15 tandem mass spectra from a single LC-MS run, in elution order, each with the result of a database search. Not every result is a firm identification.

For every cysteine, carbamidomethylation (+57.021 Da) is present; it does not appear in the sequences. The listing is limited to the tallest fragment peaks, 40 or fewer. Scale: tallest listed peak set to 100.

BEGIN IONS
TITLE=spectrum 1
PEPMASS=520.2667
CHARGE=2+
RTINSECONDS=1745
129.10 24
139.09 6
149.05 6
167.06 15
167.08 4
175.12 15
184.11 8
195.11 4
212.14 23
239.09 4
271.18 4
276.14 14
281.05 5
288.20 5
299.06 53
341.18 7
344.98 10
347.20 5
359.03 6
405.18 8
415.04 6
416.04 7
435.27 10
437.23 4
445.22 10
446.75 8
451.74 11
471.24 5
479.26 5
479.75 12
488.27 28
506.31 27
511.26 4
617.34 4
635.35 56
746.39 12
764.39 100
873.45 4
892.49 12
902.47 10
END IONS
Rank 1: M[Oxidation]KEEAFLR
ID confidence: 99%
Elemental formula: C45H74N12O14S | Share of listed intensity explained: 60% | Backbone bonds with an ion: 7 of 7 | Order not shown by the fragments: none
Explained peaks:
175.12: y1
212.14: b2-CH4SO
271.18: y2-NH3
276.14: b2
288.20: y2
341.18: b3-CH4SO
405.18: b3
435.27: y3
446.75: y7^2
488.27: p-CH4SO^2
506.31: y4
511.26: p-H2O^2
617.34: y5-H2O
635.35: y5
746.39: y6-H2O
764.39: y6
892.49: y7

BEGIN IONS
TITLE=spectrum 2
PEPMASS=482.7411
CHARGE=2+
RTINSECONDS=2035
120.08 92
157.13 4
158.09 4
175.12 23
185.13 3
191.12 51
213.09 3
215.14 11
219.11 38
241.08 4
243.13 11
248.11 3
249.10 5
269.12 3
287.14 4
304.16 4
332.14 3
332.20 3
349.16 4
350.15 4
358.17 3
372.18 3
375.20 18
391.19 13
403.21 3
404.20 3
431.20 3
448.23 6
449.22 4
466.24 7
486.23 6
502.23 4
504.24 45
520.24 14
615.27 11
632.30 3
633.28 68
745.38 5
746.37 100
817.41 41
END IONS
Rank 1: FALEEAQ[Deamidated]R
ID confidence: 99%
Elemental formula: C42H65N11O15 | Share of listed intensity explained: 85% | Backbone bonds with an ion: 7 of 7 | Order not shown by the fragments: none
Explained peaks:
120.08: Imm-F
157.13: int. AL-CO
158.09: y1-NH3
175.12: y1
185.13: int. AL
191.12: a2
215.14: int. LE-CO
219.11: b2
243.13: int. LE
287.14: y2-NH3
304.16: y2
332.20: b3
358.17: y3-NH3
372.18: int. LEE
375.20: y3
486.23: y4-H2O
504.24: y4
615.27: y5-H2O
633.28: y5
746.37: y6
817.41: y7

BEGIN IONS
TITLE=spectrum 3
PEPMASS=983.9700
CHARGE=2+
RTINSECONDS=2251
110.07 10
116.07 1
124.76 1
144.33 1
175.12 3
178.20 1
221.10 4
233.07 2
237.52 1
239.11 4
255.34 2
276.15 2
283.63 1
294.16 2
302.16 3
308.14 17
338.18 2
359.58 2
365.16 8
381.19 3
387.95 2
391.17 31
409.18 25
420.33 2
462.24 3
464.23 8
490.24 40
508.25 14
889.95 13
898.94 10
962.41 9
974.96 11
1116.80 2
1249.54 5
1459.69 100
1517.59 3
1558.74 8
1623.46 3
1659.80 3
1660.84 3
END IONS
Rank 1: [Acetyl]-QHTVPLEEQTELESER
ID confidence: 90%
Elemental formula: C82H131N23O33 | Share of listed intensity explained: 79% | Backbone bonds with an ion: 6 of 15 | Order not shown by the fragments: P5-L6, E7-E15
Explained peaks:
110.07: Imm-H
175.12: y1
221.10: int. HT-H2O
239.11: int. HT
308.14: b2
338.18: int. HTV
381.19: a3
391.17: b3-H2O
409.18: b3
490.24: b4-H2O
508.25: b4
898.94: y15^2
974.96: p-H2O^2
1249.54: y10
1459.69: y12
1558.74: y13
1659.80: y14

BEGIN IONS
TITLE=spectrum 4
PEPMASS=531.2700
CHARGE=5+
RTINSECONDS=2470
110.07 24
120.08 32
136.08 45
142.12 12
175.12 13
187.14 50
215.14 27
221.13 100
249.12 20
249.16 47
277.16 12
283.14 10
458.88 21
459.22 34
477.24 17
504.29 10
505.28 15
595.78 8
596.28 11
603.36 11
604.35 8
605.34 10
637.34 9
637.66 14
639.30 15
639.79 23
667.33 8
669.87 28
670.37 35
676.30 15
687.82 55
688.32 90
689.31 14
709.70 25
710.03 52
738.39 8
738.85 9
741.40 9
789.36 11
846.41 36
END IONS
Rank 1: TFYIAEQVSHHPPVSAFHVSN[Deamidated]RK
ID confidence: 60%
Could also be: TFYIAEQ[Deamidated]VSHHPPVSAFHVSNRK (prob. 15%); TFYIAEQVSHHPPVSAFHVSNRK picked at isotope +1 (prob. 10%)
Explained peaks (best match):
110.07: Imm-H
120.08: Imm-F
136.08: Imm-Y
221.13: a2
249.12: b2
505.28: y4
604.35: y5
670.37: y12^2
710.03: y19^3
741.40: y6

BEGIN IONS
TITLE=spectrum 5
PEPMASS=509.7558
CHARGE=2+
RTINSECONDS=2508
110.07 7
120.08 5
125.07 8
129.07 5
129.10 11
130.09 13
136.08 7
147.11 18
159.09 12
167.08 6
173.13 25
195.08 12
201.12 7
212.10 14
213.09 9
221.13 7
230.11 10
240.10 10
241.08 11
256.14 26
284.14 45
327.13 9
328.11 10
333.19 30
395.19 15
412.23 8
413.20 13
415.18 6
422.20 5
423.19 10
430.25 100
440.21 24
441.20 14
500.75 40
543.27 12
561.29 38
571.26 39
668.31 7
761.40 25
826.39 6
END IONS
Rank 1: QESLMPWK
ID confidence: 99%
Elemental formula: C46H71N11O13S | Share of listed intensity explained: 78% | Backbone bonds with an ion: 5 of 7 | Order not shown by the fragments: Q1-E2, S3-L4
Explained peaks:
129.10: y1-H2O
130.09: y1-NH3
147.11: y1
159.09: Imm-W
173.13: int. SL-CO
201.12: int. SL
230.11: a2
240.10: b2-H2O
241.08: b2-NH3
256.14: int. PW-CO
284.14: int. PW
327.13: b3-H2O
328.11: b3-NH3
333.19: y2
415.18: int. MPW
430.25: y3
440.21: b4-H2O
441.20: b4-NH3
500.75: p-H2O^2
561.29: y4
571.26: b5-H2O
668.31: b6-H2O
761.40: y6

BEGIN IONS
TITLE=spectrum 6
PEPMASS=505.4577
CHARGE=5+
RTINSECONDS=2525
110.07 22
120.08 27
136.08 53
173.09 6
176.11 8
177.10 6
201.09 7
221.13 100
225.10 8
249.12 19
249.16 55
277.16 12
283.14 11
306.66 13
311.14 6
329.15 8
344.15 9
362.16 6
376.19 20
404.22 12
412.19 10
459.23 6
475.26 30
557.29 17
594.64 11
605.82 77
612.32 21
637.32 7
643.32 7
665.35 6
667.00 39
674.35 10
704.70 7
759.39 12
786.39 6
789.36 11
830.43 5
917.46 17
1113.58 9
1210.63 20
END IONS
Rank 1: TFYIAEQVSHHPPVSAFHVSNR
ID confidence: 99%
Elemental formula: C115H167N33O32 | Share of listed intensity explained: 94% | Backbone bonds with an ion: 14 of 21 | Order not shown by the fragments: T1-F2, E6-V8, S9-H10, P13-V14, S20-R22
Explained peaks:
110.07: Imm-H
120.08: Imm-F
136.08: Imm-Y
173.09: int. AE-CO
201.09: int. AE
221.13: a2
225.10: int. SH
249.12: b2
249.16: int. YI-CO
277.16: int. YI
283.14: int. FY-CO
306.66: y5^2
311.14: int. FY
329.15: int. AEQ
344.15: int. SHH-H2O
362.16: int. SHH
376.19: y3
404.22: y11^3
412.19: b3
459.23: y8^2
475.26: y4
557.29: y10^2
605.82: y11^2
612.32: y5
643.32: y17^3
665.35: y12-H2O^2
667.00: y18^3
674.35: y12^2
704.70: y19^3
759.39: y6
786.39: y14^2
830.43: y7
917.46: y8
1113.58: y10
1210.63: y11

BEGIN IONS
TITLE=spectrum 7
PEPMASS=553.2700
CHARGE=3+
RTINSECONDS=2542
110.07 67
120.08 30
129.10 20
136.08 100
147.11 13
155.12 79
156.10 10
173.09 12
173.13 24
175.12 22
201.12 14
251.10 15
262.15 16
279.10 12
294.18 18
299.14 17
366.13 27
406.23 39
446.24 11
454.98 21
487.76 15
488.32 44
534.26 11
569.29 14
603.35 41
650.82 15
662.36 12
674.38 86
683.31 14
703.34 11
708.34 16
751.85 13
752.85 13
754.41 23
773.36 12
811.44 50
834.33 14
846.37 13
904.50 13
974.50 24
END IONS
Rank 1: [Acetyl]-LSDYYYHADLLSR
ID confidence: 99%
Elemental formula: C76H108N18O24 | Share of listed intensity explained: 65% | Backbone bonds with an ion: 11 of 12 | Order not shown by the fragments: none
Explained peaks:
110.07: Imm-H
136.08: Imm-Y
156.10: b1
173.13: int. LS-CO
175.12: y1
201.12: int. LS
251.10: int. DY-CO
262.15: y2
279.10: int. DY
366.13: int. SDY
406.23: y7^2
487.76: y8^2
488.32: y4
569.29: y9^2
603.35: y5
650.82: y10^2
674.38: y6
708.34: y11^2
751.85: y12^2
811.44: y7
974.50: y8

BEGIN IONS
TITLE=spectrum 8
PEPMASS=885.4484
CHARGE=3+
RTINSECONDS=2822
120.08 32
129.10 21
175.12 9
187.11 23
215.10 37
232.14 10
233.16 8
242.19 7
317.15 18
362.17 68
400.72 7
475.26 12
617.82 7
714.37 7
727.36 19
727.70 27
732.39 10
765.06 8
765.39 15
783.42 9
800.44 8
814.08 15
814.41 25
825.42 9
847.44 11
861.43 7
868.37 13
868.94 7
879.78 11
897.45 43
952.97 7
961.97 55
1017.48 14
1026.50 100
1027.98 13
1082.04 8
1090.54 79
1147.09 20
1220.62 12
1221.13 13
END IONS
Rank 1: DVFIKEEGSGSSALFWTPSGEVRR
ID confidence: 90%
Elemental formula: C118H180N32O38 | Share of listed intensity explained: 81% | Backbone bonds with an ion: 11 of 23 | Order not shown by the fragments: D1-V2, G10-L14, F15-T17, P18-R23
Explained peaks:
120.08: Imm-F
175.12: y1
187.11: a2
215.10: b2
242.19: int. IK
362.17: b3
400.72: y7^2
475.26: b4
617.82: y10^2
732.39: b6
765.06: y21^3
765.39: y21^3 13C
783.42: y7-NH3
800.44: y7
814.08: y22^3
814.41: y22^3 13C
825.42: y15^2
861.43: b7
868.94: y16^2
879.78: p-NH3^3
897.45: y17^2
952.97: y18-H2O^2
961.97: y18^2
1017.48: y19-H2O^2
1026.50: y19^2
1082.04: y20-NH3^2
1090.54: y20^2
1147.09: y21^2
1220.62: y22^2

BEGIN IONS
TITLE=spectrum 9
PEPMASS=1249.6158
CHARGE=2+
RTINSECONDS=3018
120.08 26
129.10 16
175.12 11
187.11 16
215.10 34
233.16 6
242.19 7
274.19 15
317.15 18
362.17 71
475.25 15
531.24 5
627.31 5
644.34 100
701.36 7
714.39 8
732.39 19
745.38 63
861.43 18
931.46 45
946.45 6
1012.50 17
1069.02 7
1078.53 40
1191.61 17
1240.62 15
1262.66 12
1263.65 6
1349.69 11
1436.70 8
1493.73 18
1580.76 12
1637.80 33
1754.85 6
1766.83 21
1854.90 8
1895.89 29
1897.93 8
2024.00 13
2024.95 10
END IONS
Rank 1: DVFIKEEGSGSSALFWTPSGEVR
ID confidence: 99%
Elemental formula: C112H168N28O37 | Share of listed intensity explained: 88% | Backbone bonds with an ion: 17 of 22 | Order not shown by the fragments: D1-V2, G10-S11, P18-E21
Explained peaks:
120.08: Imm-F
175.12: y1
187.11: a2
215.10: b2
242.19: int. IK
274.19: y2
362.17: b3
475.25: b4
627.31: y6-NH3
644.34: y6
714.39: b6-H2O
732.39: b6
745.38: y7
861.43: b7
931.46: y8
1012.50: y19^2
1069.02: y20^2
1078.53: y9
1191.61: y10
1240.62: p-H2O^2
1262.66: y11
1349.69: y12
1493.73: y14
1580.76: y15
1637.80: y16
1766.83: y17
1854.90: b17
1895.89: y18
2024.00: y19

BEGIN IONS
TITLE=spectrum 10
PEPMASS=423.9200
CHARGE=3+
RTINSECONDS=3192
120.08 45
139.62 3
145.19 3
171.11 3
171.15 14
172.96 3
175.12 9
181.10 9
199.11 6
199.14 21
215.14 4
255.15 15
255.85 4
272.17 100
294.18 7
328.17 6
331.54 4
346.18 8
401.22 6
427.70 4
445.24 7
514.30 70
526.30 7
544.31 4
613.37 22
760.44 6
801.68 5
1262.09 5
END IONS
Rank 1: VVLPTFVLEPR
ID confidence: 90%
Elemental formula: C61H100N14O15 | Share of listed intensity explained: 87% | Backbone bonds with an ion: 7 of 10 | Order not shown by the fragments: L3-T5
Explained peaks:
120.08: Imm-F
171.11: int. PT-CO
171.15: a2
175.12: y1
181.10: int. PT-H2O
199.11: int. PT
199.14: b2
255.15: y2-NH3
272.17: y2
328.17: int. PTF-H2O
346.18: int. PTF
401.22: y3
445.24: int. PTFV
514.30: y4
613.37: y5
760.44: y6

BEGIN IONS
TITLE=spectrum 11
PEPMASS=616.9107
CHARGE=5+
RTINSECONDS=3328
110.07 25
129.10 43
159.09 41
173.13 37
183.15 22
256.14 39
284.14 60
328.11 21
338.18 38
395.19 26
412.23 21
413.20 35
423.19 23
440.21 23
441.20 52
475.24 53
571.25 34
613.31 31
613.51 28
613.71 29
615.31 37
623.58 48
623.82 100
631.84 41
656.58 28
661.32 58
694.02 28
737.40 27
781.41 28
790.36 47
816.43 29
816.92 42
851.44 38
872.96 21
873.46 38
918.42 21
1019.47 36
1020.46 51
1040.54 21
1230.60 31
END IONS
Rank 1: QESLMPWKPQLFHLDPITQEWHYR picked at isotope +1
ID confidence: 90%
Elemental formula: C144H207N37O37S | Share of listed intensity explained: 40% | Backbone bonds with an ion: 9 of 23 | Order not shown by the fragments: Q1-K8, P9-Q10, L11-D15, P16-I17, Y23-R24
Explained peaks:
110.07: Imm-H
159.09: Imm-W
328.11: b3-NH3
338.18: y2
412.23: int. PWK
440.21: b4-H2O
441.20: b4-NH3
475.24: y3
571.25: b5-H2O
613.31: b10^2
615.31: y9^2
661.32: y4
694.02: y16^3
790.36: y5
918.42: y6
1019.47: y7
1040.54: y16^2

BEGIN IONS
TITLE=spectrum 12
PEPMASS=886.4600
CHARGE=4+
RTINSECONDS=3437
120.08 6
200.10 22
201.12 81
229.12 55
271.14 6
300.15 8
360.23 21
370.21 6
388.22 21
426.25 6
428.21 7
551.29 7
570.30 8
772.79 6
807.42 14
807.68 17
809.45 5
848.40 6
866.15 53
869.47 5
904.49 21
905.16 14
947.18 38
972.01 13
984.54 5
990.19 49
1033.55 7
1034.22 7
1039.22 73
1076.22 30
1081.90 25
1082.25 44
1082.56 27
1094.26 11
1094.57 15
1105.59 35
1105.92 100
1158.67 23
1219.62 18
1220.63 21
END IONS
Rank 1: DIAQFEQDGILRTLQQEAVARQTTFLGSPGPR
ID confidence: 90%
Elemental formula: C154H248N46O50 | Share of listed intensity explained: 65% | Backbone bonds with an ion: 11 of 31 | Order not shown by the fragments: D1-I2, G9-I10, L11-L14, Q15-L26, G27-S28, P29-R32
Explained peaks:
120.08: Imm-F
200.10: int. AQ
201.12: a2
229.12: b2
300.15: b3
426.25: y4
428.21: b4
570.30: y6
809.45: y22^3
866.15: y24^3
904.49: y25^3
947.18: y26^3
972.01: y18^2
990.19: y27^3
1039.22: y28^3
1081.90: y29^3
1105.59: y30^3
1105.92: y30^3 13C

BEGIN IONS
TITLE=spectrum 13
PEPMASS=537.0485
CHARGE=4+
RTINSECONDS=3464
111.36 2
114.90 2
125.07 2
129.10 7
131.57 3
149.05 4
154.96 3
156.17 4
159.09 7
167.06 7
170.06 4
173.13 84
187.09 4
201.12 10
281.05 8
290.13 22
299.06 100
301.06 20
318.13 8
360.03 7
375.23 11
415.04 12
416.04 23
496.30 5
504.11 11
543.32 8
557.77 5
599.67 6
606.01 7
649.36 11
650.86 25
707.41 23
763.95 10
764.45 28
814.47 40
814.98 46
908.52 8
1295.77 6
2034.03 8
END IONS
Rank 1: SLMWTLLKQLRPGMDLSR
ID confidence: 90%
Elemental formula: C95H161N27O25S2 | Share of listed intensity explained: 44% | Backbone bonds with an ion: 6 of 17 | Order not shown by the fragments: S1-L2, M3-W4, K8-D15, L16-R18
Explained peaks:
159.09: Imm-W
173.13: a2
201.12: b2
375.23: y3
543.32: y14^3
650.86: y11^2
707.41: y12^2
763.95: y13^2
814.47: y14^2
814.98: y14^2 13C

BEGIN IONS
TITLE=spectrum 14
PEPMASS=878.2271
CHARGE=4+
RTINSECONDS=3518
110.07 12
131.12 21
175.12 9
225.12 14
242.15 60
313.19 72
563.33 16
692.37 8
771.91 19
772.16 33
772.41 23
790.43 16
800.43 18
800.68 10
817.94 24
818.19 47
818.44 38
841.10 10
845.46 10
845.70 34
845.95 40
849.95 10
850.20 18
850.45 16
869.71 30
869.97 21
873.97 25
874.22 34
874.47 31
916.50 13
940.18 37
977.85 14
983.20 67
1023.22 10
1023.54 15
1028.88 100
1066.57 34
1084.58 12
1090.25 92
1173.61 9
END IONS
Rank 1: LQALHEAILSIREAQQELHRHLSAMLSSTAR
ID confidence: 90%
Elemental formula: C150H253N49O46S | Share of listed intensity explained: 75% | Backbone bonds with an ion: 10 of 30 | Order not shown by the fragments: I8-E17, L18-R20, H21-A30
Explained peaks:
110.07: Imm-H
175.12: y1
225.12: b2-NH3
242.15: b2
313.19: b3
563.33: b5
692.37: b6
790.43: y14^2
817.94: y29^4
818.19: y29^4 13C
818.44: y29^4 13C2
845.95: y15-H2O^2
849.95: y30^4
850.20: y30^4 13C
850.45: y30^4 13C2
873.97: p-NH3^4
874.22: p-NH3^4 13C
874.47: p-NH3^4 13C2
916.50: y24^3
940.18: y25^3
983.20: y26^3
1028.88: y27^3
1066.57: y28^3
1090.25: y29^3
1173.61: y11

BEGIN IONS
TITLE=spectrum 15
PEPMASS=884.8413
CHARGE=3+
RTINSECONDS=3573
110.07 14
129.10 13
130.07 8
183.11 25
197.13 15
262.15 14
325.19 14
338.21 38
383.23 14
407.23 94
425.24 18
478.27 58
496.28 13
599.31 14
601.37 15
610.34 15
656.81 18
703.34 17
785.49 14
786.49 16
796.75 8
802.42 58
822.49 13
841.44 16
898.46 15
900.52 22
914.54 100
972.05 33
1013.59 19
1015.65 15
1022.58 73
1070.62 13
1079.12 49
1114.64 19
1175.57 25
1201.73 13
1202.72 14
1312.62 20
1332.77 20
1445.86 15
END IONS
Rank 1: [Gln->pyro-Glu]-QLLSALTDPSVVIMADSLKIRGTLK
ID confidence: 90%
Elemental formula: C118H206N30O36S | Share of listed intensity explained: 64% | Backbone bonds with an ion: 11 of 24 | Order not shown by the fragments: Q1-L3, P9-S10, A15-D16, S17-K25
Explained peaks:
129.10: y1-H2O
197.13: a2
338.21: b3
383.23: int. PSVV
407.23: b4-H2O
425.24: b4
478.27: b5-H2O
496.28: b5
601.37: y11^2
822.49: y15^2
914.54: y17^2
972.05: y18^2
1015.65: y9
1022.58: y19^2
1070.62: y20-NH3^2
1079.12: y20^2
1114.64: y21^2
1201.73: y11
1332.77: y12
1445.86: y13

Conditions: Organism(s): Homo sapiens. Protein cleavage by trypsin. Note that fragmentation was by HCD.